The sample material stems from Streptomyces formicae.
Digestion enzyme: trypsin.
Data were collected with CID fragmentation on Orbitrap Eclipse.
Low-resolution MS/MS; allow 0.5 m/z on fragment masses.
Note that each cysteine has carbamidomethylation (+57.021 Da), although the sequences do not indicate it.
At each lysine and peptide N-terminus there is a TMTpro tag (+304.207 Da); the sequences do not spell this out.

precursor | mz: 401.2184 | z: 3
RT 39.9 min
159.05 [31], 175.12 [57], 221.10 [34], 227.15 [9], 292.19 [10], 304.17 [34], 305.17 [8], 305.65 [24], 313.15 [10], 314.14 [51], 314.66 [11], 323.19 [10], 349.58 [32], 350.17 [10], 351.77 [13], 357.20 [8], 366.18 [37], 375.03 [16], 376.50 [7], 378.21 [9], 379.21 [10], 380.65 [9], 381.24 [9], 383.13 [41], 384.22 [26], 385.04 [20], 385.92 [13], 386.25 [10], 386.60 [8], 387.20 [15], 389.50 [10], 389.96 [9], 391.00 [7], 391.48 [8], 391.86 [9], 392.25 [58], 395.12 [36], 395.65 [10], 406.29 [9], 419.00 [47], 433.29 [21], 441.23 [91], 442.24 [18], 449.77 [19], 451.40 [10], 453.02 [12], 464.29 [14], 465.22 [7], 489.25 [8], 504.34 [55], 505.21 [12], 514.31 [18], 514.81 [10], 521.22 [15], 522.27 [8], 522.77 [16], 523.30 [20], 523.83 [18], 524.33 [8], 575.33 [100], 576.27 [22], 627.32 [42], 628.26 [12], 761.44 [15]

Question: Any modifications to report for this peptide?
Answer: No, nothing to report.

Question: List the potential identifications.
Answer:
1. AGAAWHER (0.99)

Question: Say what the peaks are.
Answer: imm. W (159.05), y1 (175.12), y3^2 (221.10), y2 (304.17), y4^2 (314.14), y5^2 (349.58), b5^2 (381.24), b2 (433.29), y3 (441.23), y3+i (442.24), b6^2 (449.77), b3 (504.34), b3+i (505.21), b7^2 (514.31), b4 (575.33), b4+i (576.27), y4 (627.32), y4+i (628.26), b5 (761.44)

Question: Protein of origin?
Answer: NADH-ubiquinone oxidoreductase chain C (KY5_4751, A0A291QDJ0), residues 100 to 107 (other genes whose proteins hold it: 1).

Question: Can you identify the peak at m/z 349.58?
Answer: For m/z 349.58, the assignment is y5^2: the last 5 residues (AWHER), charge 2+.

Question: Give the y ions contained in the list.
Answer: y1, y2, y3, y4 and y5.